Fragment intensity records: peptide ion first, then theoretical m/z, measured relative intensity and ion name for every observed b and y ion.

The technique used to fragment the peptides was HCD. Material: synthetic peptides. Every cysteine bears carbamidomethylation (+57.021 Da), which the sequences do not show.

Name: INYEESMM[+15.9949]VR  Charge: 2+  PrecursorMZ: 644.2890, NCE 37
175.119,41.67 = y1
228.134,100.00 = b2
274.187,16.66 = y2
391.198,9.52 = b3
421.223,8.33 = y3
552.263,11.90 = y4
639.295,40.48 = y5
768.338,53.56 = y6
897.380,35.72 = y7
1060.444,23.80 = y8
1174.487,7.14 = y9

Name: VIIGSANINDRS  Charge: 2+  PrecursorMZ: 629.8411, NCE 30
106.050,2.00 = y1
213.160,71.00 = b2
262.151,9.00 = y2
326.244,6.00 = b3
377.178,3.00 = y3
383.265,3.00 = b4
438.712,2.00 = y8++
467.223,1.00 = y9++
491.221,20.00 = y4
523.765,27.00 = y10++
577.320,1.00 = b11++
580.307,3.00 = y11++
604.305,10.00 = y5
718.348,23.00 = y6
789.385,17.00 = y7
876.417,24.00 = y8
933.438,100.00 = y9
1046.522,83.01 = y10
1159.607,2.00 = y11

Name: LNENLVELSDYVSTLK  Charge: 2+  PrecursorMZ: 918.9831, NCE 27
147.113,3.00 = y1
228.134,20.00 = b2
260.197,3.00 = y2
357.177,18.01 = b3
361.245,4.00 = y3
448.277,20.00 = y4
471.220,24.00 = b4
547.345,6.00 = y5
584.304,28.00 = b5
683.372,13.00 = b6
710.408,9.00 = y6
812.415,5.00 = b7
825.435,11.00 = y7
912.467,47.00 = y8
925.499,4.00 = b8
1025.551,40.99 = y9
1154.594,100.00 = y10
1253.662,81.98 = y11
1366.746,17.00 = y12
1389.690,1.00 = b12
1480.789,15.00 = y13
1609.832,7.00 = y14

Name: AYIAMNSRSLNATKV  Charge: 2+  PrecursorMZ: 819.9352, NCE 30
235.108,100.00 = b2
246.181,79.98 = y2
347.229,25.00 = y3
348.192,68.02 = b3
418.266,8.00 = y4
419.229,29.00 = b4
532.309,11.00 = y5
611.306,11.00 = b11++
646.343,14.00 = y12++
702.885,24.00 = y13++
732.425,6.00 = y7
761.396,10.00 = b14++
975.558,12.00 = y9
994.477,8.00 = b9
1089.601,15.00 = y10
1107.562,21.00 = b10
1220.642,25.00 = y11
1221.604,37.01 = b11
1291.679,37.99 = y12
1292.642,52.98 = b12
1393.689,47.00 = b13
1404.763,11.00 = y13

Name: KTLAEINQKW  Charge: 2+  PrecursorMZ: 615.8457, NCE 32
205.097,47.40 = y1
230.150,47.40 = b2
333.192,100.00 = y2
343.234,31.59 = b3
385.724,10.53 = b7++
414.271,36.86 = b4
461.251,21.06 = y3
513.801,10.53 = b9++
543.314,89.52 = b5
575.294,57.90 = y4
656.398,84.25 = b6
688.378,36.86 = y5
770.441,63.17 = b7
817.420,42.13 = y6
888.457,68.44 = y7
898.499,94.79 = b8
1001.541,73.71 = y8
1026.594,31.59 = b9
1102.589,63.17 = y9

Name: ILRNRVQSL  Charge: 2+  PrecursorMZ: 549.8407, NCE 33
132.102,3.00 = y1
219.134,8.00 = y2
227.175,3.00 = b2
327.214,5.00 = b5++
376.748,3.00 = b6++
383.277,2.00 = b3
436.757,3.00 = y7++
440.777,4.00 = b7++
484.293,6.00 = b8++
493.299,100.00 = y8++
602.362,2.00 = y5
716.405,6.00 = y6

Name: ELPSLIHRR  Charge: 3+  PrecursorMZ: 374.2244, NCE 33
175.119,35.01 = y1
291.185,4.00 = y4++
347.727,13.00 = y5++
391.243,70.02 = y6++
439.770,100.00 = y7++
468.279,4.00 = y3
581.363,4.00 = y4
694.447,2.00 = y5
781.479,3.00 = y6